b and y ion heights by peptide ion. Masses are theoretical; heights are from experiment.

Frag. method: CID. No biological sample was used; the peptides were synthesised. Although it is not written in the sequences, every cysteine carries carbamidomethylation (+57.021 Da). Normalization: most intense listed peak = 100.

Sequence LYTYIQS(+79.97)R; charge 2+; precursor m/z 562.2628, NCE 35
175.119 : 2 = y1, 277.155 : 45 = b2, 342.117 : 7 = y2, 373.665 : 2 = y5^2, 378.202 : 21 = b3,
424.189 : 14 = y6^2, 470.176 : 12 = y3, 505.721 : 6 = y7^2, 541.266 : 10 = b4, 583.260 : 22 = y4,
654.350 : 8 = b5, 746.323 : 33 = y5, 782.408 : 5 = b6, 847.371 : 100 = y6, 1010.434 : 3 = y7

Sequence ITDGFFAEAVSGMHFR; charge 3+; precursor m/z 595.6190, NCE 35
215.139 : 9 = b2, 322.187 : 1 = y2, 330.166 : 1 = b3, 367.674 : 2 = y6^2, 452.727 : 1 = y8^2,
459.246 : 2 = y3, 517.248 : 3 = y9^2, 534.256 : 3 = b5, 552.766 : 6 = y10^2, 626.301 : 10 = y11^2,
647.308 : 4 = y5, 681.324 : 1 = b6, 699.835 : 4 = y12^2, 728.346 : 19 = y13^2, 732.335 : 1 = b14^2,
734.340 : 7 = y6, 785.859 : 100 = y14^2, 833.409 : 1 = y7, 836.383 : 63 = y15^2

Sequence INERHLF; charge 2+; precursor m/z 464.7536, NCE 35
166.086 : 27 = y1, 228.134 : 8 = b2, 279.170 : 14 = y2, 286.669 : 1 = y4^2, 325.672 : 14 = b5^2,
351.190 : 7 = y5^2, 357.177 : 4 = b3, 382.214 : 100 = b6^2, 408.212 : 48 = y6^2, 416.229 : 7 = y3,
513.278 : 5 = b4, 572.330 : 10 = y4, 650.337 : 42 = b5, 701.373 : 16 = y5, 763.421 : 20 = b6,
815.416 : 7 = y6

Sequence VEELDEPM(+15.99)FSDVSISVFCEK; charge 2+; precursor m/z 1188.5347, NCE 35
358.161 : 2 = b3, 436.186 : 12 = y3, 471.245 : 3 = b4, 583.254 : 41 = y4, 586.272 : 7 = b5,
682.323 : 14 = y5, 715.314 : 19 = b6, 769.355 : 100 = y6, 812.367 : 1 = b7, 831.381 : 18 = y14^2,
882.439 : 17 = y7, 895.902 : 2 = y15^2, 959.403 : 8 = b8, 969.471 : 65 = y8, 1009.958 : 9 = y17^2,
1068.539 : 17 = y9, 1074.479 : 17 = y18^2, 1106.471 : 12 = b9, 1139.000 : 2 = y19^2, 1270.598 : 25 = y11,
1308.530 : 7 = b11, 1407.598 : 27 = b12, 1417.667 : 14 = y12, 1494.630 : 5 = b13, 1564.702 : 2 = y13,
1607.714 : 31 = b14, 1661.755 : 97 = y14, 1694.747 : 2 = b15, 1790.798 : 11 = y15, 1793.815 : 8 = b16,
1905.824 : 9 = y16, 1940.883 : 4 = b17

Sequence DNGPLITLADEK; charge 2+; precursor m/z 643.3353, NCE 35
230.077 : 7 = b2, 276.155 : 23 = y2, 287.099 : 2 = b3, 384.151 : 2 = b4, 391.182 : 11 = y3,
462.219 : 18 = y4, 497.235 : 15 = b5, 500.290 : 21 = y9^2, 528.800 : 33 = y10^2, 575.304 : 23 = y5,
585.822 : 7 = y11^2, 610.320 : 26 = b6, 676.351 : 100 = y6, 711.367 : 3 = b7, 789.435 : 26 = y7,
824.451 : 7 = b8, 895.488 : 8 = b9, 902.519 : 3 = y8, 999.572 : 20 = y9, 1010.515 : 8 = b10,
1056.594 : 21 = y10, 1139.558 : 18 = b11

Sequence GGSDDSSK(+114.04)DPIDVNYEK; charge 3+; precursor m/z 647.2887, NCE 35
317.109 : 2 = b4, 424.673 : 2 = b8^2, 432.136 : 4 = b5, 439.219 : 3 = y3, 440.724 : 3 = y7^2,
482.186 : 14 = b9^2, 489.251 : 100 = y8^2, 519.168 : 4 = b6, 530.713 : 5 = b10^2, 546.764 : 16 = y9^2,
553.262 : 10 = y4, 587.255 : 19 = b11^2, 606.200 : 3 = b7, 652.330 : 4 = y5, 667.833 : 9 = y10^2,
694.302 : 4 = b13^2, 711.349 : 14 = y11^2, 751.324 : 2 = b14^2, 754.865 : 12 = y12^2, 767.357 : 65 = y6,
812.378 : 22 = y13^2, 832.855 : 2 = b15^2, 848.338 : 9 = b8, 869.892 : 7 = y14^2, 880.441 : 10 = y7,
897.377 : 4 = b16^2, 913.408 : 8 = y15^2, 963.365 : 26 = b9, 977.494 : 20 = y8, 1092.521 : 4 = y9

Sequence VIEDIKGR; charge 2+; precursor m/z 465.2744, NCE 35
175.119 : 3 = y1, 213.160 : 16 = b2, 232.140 : 7 = y2, 237.163 : 3 = y4^2, 342.202 : 4 = b3,
359.198 : 22 = y6^2, 360.235 : 18 = y3, 378.219 : 3 = b7^2, 415.740 : 36 = y7^2, 457.229 : 100 = b4,
473.319 : 8 = y4, 570.313 : 5 = b5, 588.346 : 26 = y5, 717.389 : 71 = y6, 830.473 : 1 = y7